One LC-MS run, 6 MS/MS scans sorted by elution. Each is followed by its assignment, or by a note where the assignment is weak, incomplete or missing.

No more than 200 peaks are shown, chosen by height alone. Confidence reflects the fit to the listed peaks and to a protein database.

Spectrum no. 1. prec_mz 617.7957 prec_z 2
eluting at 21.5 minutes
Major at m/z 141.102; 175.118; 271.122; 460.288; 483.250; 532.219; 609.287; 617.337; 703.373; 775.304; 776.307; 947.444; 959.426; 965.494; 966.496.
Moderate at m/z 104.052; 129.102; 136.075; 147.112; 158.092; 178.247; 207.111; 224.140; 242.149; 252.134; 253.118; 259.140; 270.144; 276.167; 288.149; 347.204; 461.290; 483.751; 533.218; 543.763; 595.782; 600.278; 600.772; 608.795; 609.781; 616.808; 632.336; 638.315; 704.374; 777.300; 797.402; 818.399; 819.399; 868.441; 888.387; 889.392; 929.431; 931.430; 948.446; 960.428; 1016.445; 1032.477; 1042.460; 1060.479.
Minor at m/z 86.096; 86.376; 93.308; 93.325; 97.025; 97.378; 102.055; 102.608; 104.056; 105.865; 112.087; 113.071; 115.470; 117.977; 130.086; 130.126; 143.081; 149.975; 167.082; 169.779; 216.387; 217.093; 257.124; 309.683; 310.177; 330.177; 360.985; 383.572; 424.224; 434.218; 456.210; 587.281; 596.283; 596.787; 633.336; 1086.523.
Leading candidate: MREDAGDLATR
ID confidence: 0.99
Termini: one end was not made by the enzyme
Order taken from the database: M1-R2, G6-D7
What each peak is:
ion	m/z
imm L/I	86.096
imm E	102.055
imm M	104.052
imm R-NH3	112.087
y1-NH3	158.092
y1	175.118
y2-NH3	259.140
b2-NH3	271.122
y2	276.167
b2	288.149
y3-NH3	330.177
y3	347.204
y4	460.288
y4 13C	461.290
b4	532.219
b4 13C	533.218
y10-NH3++	543.763
prec-H2O++	608.795
prec-NH3++	609.287
y6	632.336
y6 13C	633.336
y7	703.373
y7 13C	704.374
b7	775.304
b7 13C	776.307
y8	818.399
y8 13C	819.399
b8	888.387
b8 13C	889.392
y9-H2O	929.431
a9	931.430
y9	947.444
y9 13C	948.446
b9	959.426
b9 13C	960.428
a10	1032.477
b10-H2O	1042.460
b10	1060.479
y10-NH3	1086.523

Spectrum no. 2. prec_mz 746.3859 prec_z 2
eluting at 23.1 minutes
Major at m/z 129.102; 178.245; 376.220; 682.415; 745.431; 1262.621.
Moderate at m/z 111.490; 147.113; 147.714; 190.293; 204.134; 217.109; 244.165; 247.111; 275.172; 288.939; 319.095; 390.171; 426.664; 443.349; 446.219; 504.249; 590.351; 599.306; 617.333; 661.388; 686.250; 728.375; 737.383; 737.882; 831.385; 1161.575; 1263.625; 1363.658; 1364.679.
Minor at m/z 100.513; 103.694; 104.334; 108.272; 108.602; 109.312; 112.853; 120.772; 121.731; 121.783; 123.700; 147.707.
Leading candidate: KTTN(deam)DNGVATLTAGK
ID confidence: 0.60
Not ruled out: KTTNDN(deam)GVATLTAGK [0.40]
The fragments leave the site open.
What each peak is, assuming the first:
ion	m/z
y1-H2O	129.102
y1	147.113
y2	204.134
y3	275.172
y4	376.220
y6	590.351
y7	661.388
prec-H2O++	737.383
prec-H2O++ 13C	737.882
b8	831.385
y12	1161.575
y13	1262.621
y13 13C	1263.625

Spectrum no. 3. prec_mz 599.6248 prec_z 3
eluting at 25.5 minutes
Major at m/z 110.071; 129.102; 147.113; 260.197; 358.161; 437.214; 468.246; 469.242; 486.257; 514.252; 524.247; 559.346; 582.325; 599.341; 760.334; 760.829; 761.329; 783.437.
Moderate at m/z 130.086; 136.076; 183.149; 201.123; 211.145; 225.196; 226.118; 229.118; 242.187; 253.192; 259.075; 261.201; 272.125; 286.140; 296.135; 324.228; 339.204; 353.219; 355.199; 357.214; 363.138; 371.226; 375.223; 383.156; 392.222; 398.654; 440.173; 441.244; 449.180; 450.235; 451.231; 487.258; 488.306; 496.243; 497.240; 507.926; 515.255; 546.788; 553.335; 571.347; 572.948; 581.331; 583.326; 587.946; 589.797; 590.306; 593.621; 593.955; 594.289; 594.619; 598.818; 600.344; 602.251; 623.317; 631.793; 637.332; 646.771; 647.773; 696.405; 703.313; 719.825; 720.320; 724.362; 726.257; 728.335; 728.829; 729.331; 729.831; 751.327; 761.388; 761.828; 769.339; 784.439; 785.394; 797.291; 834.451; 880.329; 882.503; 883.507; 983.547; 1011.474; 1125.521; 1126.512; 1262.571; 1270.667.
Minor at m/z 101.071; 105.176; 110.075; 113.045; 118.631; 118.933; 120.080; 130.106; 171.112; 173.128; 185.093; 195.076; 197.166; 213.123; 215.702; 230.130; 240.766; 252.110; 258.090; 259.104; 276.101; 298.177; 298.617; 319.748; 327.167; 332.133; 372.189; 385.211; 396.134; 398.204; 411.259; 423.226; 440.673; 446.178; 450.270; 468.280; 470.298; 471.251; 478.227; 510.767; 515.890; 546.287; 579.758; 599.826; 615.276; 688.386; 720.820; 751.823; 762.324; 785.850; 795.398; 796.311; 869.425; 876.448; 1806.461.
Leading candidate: QM(ox)HNSEATVSHALDIK
ID confidence: 0.99
Termini: one end was not made by the enzyme
Order taken from the database: Q1-M2, H3-N4, S5-A7
What each peak is:
ion	m/z
a1	101.071
imm H	110.071
y1-H2O	129.102
y1-NH3	130.086
y1-H2O 13C	130.106
y1	147.113
y2-H2O	242.187
b2-H2O	258.090
b2-NH3	259.075
y2	260.197
y2 13C	261.201
b2	276.101
int(SHA)	296.135
b5-H2O++	298.617
y3-H2O	357.214
b6-H2O++	363.138
y3	375.223
y7++	392.222
b3-NH3	396.134
b7-H2O++	398.654
int(HALD)	437.214
b8-H2O++	449.180
y4-H2O	470.298
y4	488.306
y14+++	507.926
y5	559.346
prec-H2O+++	593.621
prec-NH3+++	593.955
prec-NH3+++ 13C	594.289
prec-NH3+++ 13C2	594.619
b12-NH3++	646.771
y6	696.405
b13-NH3++	703.313
b6-NH3	726.257
b14-H2O++	760.334
b14-NH3++	760.829
b14-NH3++ 13C	761.329
y14++	761.388
b14-NH3++ 13C2	761.828
b14-NH3++ 13C3	762.324
b14++	769.339
y7	783.437
y7 13C	784.439
b7-H2O	796.311
b7-NH3	797.291
y8	882.503
y8 13C	883.507
y9	983.547
y12	1270.667

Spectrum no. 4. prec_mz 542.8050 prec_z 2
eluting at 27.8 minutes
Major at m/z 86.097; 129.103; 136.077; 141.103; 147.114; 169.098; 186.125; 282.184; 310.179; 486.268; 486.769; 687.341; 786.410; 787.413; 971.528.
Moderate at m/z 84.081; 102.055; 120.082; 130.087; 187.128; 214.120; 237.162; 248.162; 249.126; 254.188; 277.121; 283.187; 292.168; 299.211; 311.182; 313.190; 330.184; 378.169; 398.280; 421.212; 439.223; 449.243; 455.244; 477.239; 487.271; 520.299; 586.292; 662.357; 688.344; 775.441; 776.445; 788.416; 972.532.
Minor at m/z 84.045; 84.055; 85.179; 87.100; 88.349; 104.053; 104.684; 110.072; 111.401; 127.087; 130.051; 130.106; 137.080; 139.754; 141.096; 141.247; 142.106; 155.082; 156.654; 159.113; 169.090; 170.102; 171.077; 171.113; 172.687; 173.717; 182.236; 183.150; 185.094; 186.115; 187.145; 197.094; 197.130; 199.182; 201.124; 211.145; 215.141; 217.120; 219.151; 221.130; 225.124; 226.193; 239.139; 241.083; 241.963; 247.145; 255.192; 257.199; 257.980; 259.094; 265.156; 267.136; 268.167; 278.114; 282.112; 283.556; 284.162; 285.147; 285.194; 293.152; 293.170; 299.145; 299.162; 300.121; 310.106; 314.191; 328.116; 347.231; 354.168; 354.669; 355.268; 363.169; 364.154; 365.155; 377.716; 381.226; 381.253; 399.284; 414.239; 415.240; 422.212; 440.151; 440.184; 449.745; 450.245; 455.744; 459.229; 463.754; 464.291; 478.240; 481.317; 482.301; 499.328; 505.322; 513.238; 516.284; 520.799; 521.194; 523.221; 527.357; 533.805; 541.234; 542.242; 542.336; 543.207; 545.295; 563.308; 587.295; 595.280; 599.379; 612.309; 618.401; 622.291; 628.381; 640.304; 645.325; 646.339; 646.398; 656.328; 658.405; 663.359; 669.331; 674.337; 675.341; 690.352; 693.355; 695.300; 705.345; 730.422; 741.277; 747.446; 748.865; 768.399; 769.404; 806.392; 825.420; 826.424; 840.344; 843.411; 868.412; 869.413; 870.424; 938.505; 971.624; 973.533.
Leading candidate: no peptide assigned

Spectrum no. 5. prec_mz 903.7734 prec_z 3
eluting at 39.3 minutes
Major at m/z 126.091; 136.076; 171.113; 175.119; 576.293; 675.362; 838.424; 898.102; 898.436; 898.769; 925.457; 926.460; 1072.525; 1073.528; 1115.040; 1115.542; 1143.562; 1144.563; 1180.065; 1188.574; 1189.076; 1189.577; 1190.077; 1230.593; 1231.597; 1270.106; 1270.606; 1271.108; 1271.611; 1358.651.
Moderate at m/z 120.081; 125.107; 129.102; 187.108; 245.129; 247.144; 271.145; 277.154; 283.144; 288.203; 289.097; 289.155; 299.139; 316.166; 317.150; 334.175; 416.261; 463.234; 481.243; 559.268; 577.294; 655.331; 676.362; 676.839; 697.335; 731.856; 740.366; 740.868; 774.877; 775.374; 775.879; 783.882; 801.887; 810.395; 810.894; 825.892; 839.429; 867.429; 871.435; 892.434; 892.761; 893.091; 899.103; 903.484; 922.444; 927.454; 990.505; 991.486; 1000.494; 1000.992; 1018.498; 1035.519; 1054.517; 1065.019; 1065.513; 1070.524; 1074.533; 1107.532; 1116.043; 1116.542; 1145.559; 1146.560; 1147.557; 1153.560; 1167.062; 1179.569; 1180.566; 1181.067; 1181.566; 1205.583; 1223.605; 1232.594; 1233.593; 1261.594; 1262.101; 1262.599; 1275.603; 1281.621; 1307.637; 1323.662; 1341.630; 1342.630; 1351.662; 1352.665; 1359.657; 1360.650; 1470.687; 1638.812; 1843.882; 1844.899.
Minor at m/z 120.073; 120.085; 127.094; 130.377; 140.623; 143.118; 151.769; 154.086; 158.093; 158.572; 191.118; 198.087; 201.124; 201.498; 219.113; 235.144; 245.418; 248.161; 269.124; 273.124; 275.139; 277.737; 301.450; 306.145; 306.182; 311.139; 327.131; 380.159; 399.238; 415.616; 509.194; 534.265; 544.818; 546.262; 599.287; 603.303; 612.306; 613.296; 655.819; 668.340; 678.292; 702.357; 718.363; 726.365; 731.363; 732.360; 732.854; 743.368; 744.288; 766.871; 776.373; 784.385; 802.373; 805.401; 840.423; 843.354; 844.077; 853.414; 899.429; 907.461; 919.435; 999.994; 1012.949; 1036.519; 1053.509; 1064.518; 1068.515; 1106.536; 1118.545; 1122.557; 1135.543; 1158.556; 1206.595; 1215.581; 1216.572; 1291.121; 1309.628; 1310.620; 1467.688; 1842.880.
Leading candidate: (ac)-KYFTERPASTQQSAFSYVC(cam)QLR
ID confidence: 0.90
Order taken from the database: P7-A8
What each peak is:
ion	m/z
imm F	120.081
imm Y	136.076
a1	143.118
y1-NH3	158.093
b1	171.113
y1	175.119
int(AF-CO)	191.118
int(AF)	219.113
int(YF-CO)	283.144
y2	288.203
int(C(cam)Q)	289.097
int(SAF)	306.145
a2	306.182
int(YF)	311.139
b2-H2O	316.166
b2-NH3	317.150
b2	334.175
y3-NH3	399.238
y3	416.261
y7++	463.234
b3	481.243
int(FTER)	534.265
y4-NH3	559.268
y4	576.293
y4 13C	577.294
b10-H2O++	603.303
b10++	612.306
int(PASTQQ)	613.296
y5	675.362
y5 13C	676.362
b12-H2O++	731.363
b12-NH3++	731.856
b12-NH3++ 13C	732.360
b12++	740.366
b12++ 13C	740.868
b13-H2O++	774.877
b13-NH3++	775.374
b13-NH3++ 13C	775.879
b13++	783.882
b13++ 13C	784.385
b14-H2O++	810.395
b14-NH3++	810.894
y6	838.424
y6 13C	839.429
b6	867.429
prec-NH3+++	898.102
prec-NH3+++ 13C	898.436
prec-NH3+++ 13C2	898.769
prec-NH3+++ 13C3	899.103
y7	925.457
y7 13C	926.460
y17-NH3++	991.486
y17++	999.994
b8-NH3	1018.498
b8	1035.519
b8 13C	1036.519
y8-H2O	1054.517
y18++	1064.518
y18++ 13C	1065.019
y18++ 13C2	1065.513
y8	1072.525
y8 13C	1073.528
y8 13C2	1074.533
y19++	1115.040
y19++ 13C	1115.542
y19++ 13C2	1116.043
y19++ 13C3	1116.542
b9	1122.557
y9	1143.562
y9 13C	1144.563
y9 13C2	1145.559
y9 13C3	1146.560
y20-H2O++	1179.569
y20-NH3++	1180.065
y20-NH3++ 13C	1180.566
y20-NH3++ 13C2	1181.067
y20-NH3++ 13C3	1181.566
y20++	1188.574
y20++ 13C	1189.076
y20++ 13C2	1189.577
y20++ 13C3	1190.077
b10	1223.605
y10	1230.593
y10 13C	1231.597
y10 13C2	1232.594
y10 13C3	1233.593
y21-NH3++	1261.594
y21-NH3++ 13C	1262.101
y21-NH3++ 13C2	1262.599
y21++	1270.106
y21++ 13C	1270.606
y21++ 13C2	1271.108
y21++ 13C3	1271.611
a11	1323.662
y11-NH3	1341.630
y11-NH3 13C	1342.630
b11	1351.662
b11 13C	1352.665
y11	1358.651
y11 13C	1359.657
y11 13C2	1360.650
y16	1842.880
y16 13C	1843.882
y16 13C2	1844.899

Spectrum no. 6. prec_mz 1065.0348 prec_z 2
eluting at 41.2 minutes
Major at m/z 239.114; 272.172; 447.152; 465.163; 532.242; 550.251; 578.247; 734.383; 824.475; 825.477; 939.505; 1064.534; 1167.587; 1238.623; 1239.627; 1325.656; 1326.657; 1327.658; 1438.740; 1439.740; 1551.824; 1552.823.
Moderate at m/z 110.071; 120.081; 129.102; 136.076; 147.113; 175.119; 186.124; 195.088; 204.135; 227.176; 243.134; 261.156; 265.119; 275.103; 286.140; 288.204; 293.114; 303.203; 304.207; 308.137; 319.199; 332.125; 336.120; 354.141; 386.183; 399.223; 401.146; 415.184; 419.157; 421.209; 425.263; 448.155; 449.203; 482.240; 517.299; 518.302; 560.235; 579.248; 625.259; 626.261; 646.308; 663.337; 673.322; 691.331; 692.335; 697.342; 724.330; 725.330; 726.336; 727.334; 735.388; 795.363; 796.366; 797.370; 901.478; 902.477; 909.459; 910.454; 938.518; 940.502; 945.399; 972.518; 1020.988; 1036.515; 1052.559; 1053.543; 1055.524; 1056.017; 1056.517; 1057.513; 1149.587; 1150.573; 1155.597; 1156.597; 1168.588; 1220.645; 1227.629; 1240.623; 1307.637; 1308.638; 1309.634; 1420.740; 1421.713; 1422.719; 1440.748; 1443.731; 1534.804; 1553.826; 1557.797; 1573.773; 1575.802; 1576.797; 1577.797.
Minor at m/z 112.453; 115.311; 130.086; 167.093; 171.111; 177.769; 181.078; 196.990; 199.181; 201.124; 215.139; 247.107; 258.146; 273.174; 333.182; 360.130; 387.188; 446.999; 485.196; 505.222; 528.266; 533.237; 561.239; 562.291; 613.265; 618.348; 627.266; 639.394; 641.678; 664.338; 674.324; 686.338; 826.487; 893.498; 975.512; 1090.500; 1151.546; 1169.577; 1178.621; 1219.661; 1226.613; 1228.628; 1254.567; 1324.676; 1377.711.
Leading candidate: EYGDIIISANNN(deam)GQTLHLR
ID confidence: 0.98
Order taken from the database: E1-Y2, G3-D4, G13-Q14, T15-L16
What each peak is:
ion	m/z
imm H	110.071
imm Y	136.076
y1	175.119
int(II-CO)	199.181
int(IS)	201.124
int(TL)	215.139
int(II)	227.176
a2	265.119
b2-H2O	275.103
int(GDI)	286.140
y2	288.204
b2	293.114
b3-H2O	332.125
int(YGD)	336.120
int(GDII)	399.223
y3	425.263
b4-H2O	447.152
b4-H2O 13C	448.155
int(YGDI)	449.203
b4	465.163
a5	550.251
b5-H2O	560.235
b5-H2O 13C	561.239
b5	578.247
b5 13C	579.248
y5	639.394
y12++	663.337
b6-H2O	673.322
b6-H2O 13C	674.324
b6	691.331
b6 13C	692.335
y7	824.475
y7 13C	825.477
y7 13C2	826.487
y8	939.505
y8 13C	940.502
y9-NH3	1036.515
y9	1053.543
prec-NH3++	1056.517
y10-H2O	1149.587
y10	1167.587
y10 13C	1168.588
y11	1238.623
y11 13C	1239.627
y11 13C2	1240.623
y12-H2O	1307.637
y12-NH3	1308.638
y12-NH3 13C	1309.634
y12	1325.656
y12 13C	1326.657
y12 13C2	1327.658
y13-H2O	1420.740
y13-NH3	1421.713
y13-NH3 13C	1422.719
y13	1438.740
y13 13C	1439.740
y13 13C2	1440.748
y14-NH3	1534.804
y14	1551.824
y14 13C	1552.823
y14 13C2	1553.826

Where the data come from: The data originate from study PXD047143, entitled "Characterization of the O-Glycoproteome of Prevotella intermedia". The sample under study is from Prevotella intermedia ATCC 25611 = DSM 20706. Sample details: strain: ATCC 25611. Digested with trypsin. Acquired on Orbitrap Fusion Lumos.